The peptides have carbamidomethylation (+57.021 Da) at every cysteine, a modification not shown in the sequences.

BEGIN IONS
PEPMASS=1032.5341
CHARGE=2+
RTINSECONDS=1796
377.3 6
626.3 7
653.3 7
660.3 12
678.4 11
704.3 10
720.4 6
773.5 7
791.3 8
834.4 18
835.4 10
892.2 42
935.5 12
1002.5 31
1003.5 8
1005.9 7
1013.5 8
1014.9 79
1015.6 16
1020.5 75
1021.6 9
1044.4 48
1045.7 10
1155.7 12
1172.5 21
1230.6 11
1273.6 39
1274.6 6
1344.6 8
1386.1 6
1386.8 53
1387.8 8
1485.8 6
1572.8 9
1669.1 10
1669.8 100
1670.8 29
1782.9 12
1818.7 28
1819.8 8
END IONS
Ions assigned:
720.4 → y6
834.4 → y7 +N
1044.4 → y9 +PI
1172.5 → y10 +Q
1273.6 → y11 +T
1386.8 → y12 +L
1485.8 → y13 +V
1572.8 → y14 +S
1669.8 → y15 +P
1782.9 → y16 +L
892.2 → y16++
935.5 → y17++ +S
678.4 → b7
791.3 → b8 +L
1020.5 → b10 +TQ
1230.6 → b12 +PI
1344.6 → b13 +N
377.3 → b4-H2O
660.3 → b7-H2O
773.5 → b8-H2O
1002.5 → b10-H2O
835.4 → y7 iso1
1021.6 → b10 iso1
1274.6 → y11 iso1
1387.8 → y12 iso1
1670.8 → y15 iso1
Call: GHSLPSVLTQPINCQADAR, probability 90%
Molecular formula: C86H142N28O29S
Backbone bonds with an ion: 11 of 18
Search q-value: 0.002
Observed mass: 2063.054 Da
Residues whose order the peaks leave open: G1-H2, P11-I12, C14-R19

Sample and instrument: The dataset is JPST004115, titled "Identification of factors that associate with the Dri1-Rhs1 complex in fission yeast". The sample comes from Schizosaccharomyces pombe. The sample: treatment: Dri1-Rhs1 complex pull-down. The protein sample was treated with trypsin for digestion. Spectra were recorded on LTQ Orbitrap using CID fragmentation. The fragment scans are low resolution (about ±0.5 m/z).